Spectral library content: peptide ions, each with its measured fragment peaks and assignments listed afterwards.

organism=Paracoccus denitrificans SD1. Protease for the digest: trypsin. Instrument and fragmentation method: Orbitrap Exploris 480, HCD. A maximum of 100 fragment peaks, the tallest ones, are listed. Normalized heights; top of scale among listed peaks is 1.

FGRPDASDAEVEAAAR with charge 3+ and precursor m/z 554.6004
115.087  0.11 = internal AA-CO
120.081  0.32 = F immonium
129.102  0.16
130.086  0.13
136.075  0.04
141.102  0.05
143.081  0.16 = internal AA
147.113  0.24
158.093  0.03 = y1-NH3
159.077  0.06 = internal AS
169.097  0.08
173.092  0.04 = internal AE-CO
175.119  0.24 = y1
183.113  0.04
185.165  0.04
187.071  0.05 = internal DA
191.117  0.07
197.128  0.03
201.087  0.13 = internal AE
201.123  0.10 = internal EV-CO
214.118  0.10 = internal AAA
229.119  0.08 = internal EV
240.134  0.05
243.135  0.03
246.156  0.10 = y2
246.181  0.06
260.197  0.12
274.186  0.06
285.156  0.05
288.203  0.17
300.160  0.05 = y6-NH3 2+
308.670  0.04 = y6 2+
317.193  0.21 = y3
322.660  0.04 = b6 2+
343.198  0.03
343.234  0.34
350.108  0.04
351.094  0.05
357.172  0.03 = b7-H2O 2+
361.197  0.07 = b3
373.208  0.05
388.230  0.60 = y4
414.684  0.08 = b8-H2O 2+
421.182  0.06
423.691  0.16 = b8 2+
431.260  0.05
438.732  0.07
441.235  0.04
445.212  0.05
446.740  0.04
459.208  0.13 = b9 2+
475.250  0.08
499.262  0.08 = y5-H2O
514.722  0.03 = b10-H2O 2+
517.273  1.00 = y5
523.727  0.09 = b10 2+
544.346  0.06
545.270  0.04
545.767  0.06
564.203  0.08
565.195  0.04
566.290  0.07
573.276  0.14 = b5
574.317  0.04
586.259  0.06
607.316  0.04
616.341  0.64 = y6
629.300  0.05
637.328  0.10
644.317  0.08 = b6
657.293  0.15
659.375  0.10
677.291  0.05
699.306  0.04
708.368  0.13
713.341  0.04 = b7-H2O
722.346  0.04
727.372  0.07 = y7-H2O
731.340  0.09 = b7
744.400  0.05
745.384  0.22 = y7
748.323  0.07
752.395  0.04
758.336  0.08
779.405  0.08
786.336  0.21
789.365  0.06
816.420  0.05 = y8
846.373  0.59 = b8
876.456  0.13
889.429  0.04
893.475  0.03
917.411  0.34 = b9
960.469  0.04
966.417  0.04
1007.502  0.04
1018.458  0.09 = a10
1028.455  0.04
1046.454  0.58 = b10
1145.524  0.03 = b11
Estimated confidence: very strong

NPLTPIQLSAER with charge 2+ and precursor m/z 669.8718
97.364  0.03
101.071  0.03 = Q immonium
101.495  0.01
101.502  0.05
102.056  0.03 = E immonium
110.071  0.05
120.081  0.13
129.102  0.09
130.086  0.01
131.118  0.02
133.086  0.03
136.076  0.06
147.113  0.03
157.097  0.01
157.134  0.02
172.072  0.02
175.119  0.15 = y1
177.102  0.13
183.149  0.09 = internal PL-CO
184.108  0.05 = a2
187.144  0.03 = internal LT-CO
189.087  0.03
195.076  0.05 = b2-NH3
200.104  0.01
205.097  0.07
211.144  0.07 = internal PL
212.103  0.16 = b2
215.139  0.07 = internal LT
216.097  0.03
217.082  0.06
225.123  0.01
230.113  0.02
242.150  0.04 = internal IQ
259.074  0.03
266.149  0.05
272.171  0.03
277.086  0.01
287.099  0.05
287.135  0.03 = y2-NH3
288.202  0.03
291.135  0.01
307.176  0.09 = b3-H2O
308.160  0.17 = b3-NH3
312.192  0.07 = internal PLT
320.123  0.06
325.150  0.01
325.187  0.23 = b3
339.202  0.02 = internal PIQ
349.190  0.03
358.171  0.03 = y3-NH3
359.239  0.04
361.026  0.01
363.202  0.03
364.189  0.03
379.214  0.01
381.212  0.04
391.197  0.01
398.243  0.02 = a4
402.161  0.02
408.225  0.08 = b4-H2O
409.207  0.12 = b4-NH3
421.171  0.04
426.164  0.03
426.234  0.14 = b4
446.272  0.21
457.258  0.08 = y8 2+
462.232  0.05 = y4
498.777  0.02 = y9-H2O 2+
507.782  0.03 = y9 2+
559.356  0.15
575.320  0.05 = y5
598.210  0.03
603.848  0.02 = y11-H2O 2+
612.851  0.03 = y11 2+
643.837  0.03
651.860  0.04
652.359  0.06
660.406  0.08
660.865  0.03 = p-H2O 2+
703.372  0.07 = y6
706.342  0.03
757.426  0.03
774.446  0.08
816.445  0.03
819.435  0.03
843.468  0.03
861.477  0.09
883.961  0.05
884.451  0.03
900.495  0.07
901.481  0.08
913.510  1.00 = y8
913.669  0.02
918.499  0.27
948.469  0.03
970.528  0.04
974.379  0.01
1014.558  0.34 = y9
1017.568  0.03 = b10-H2O
1127.646  0.07 = y10
Estimated confidence: very strong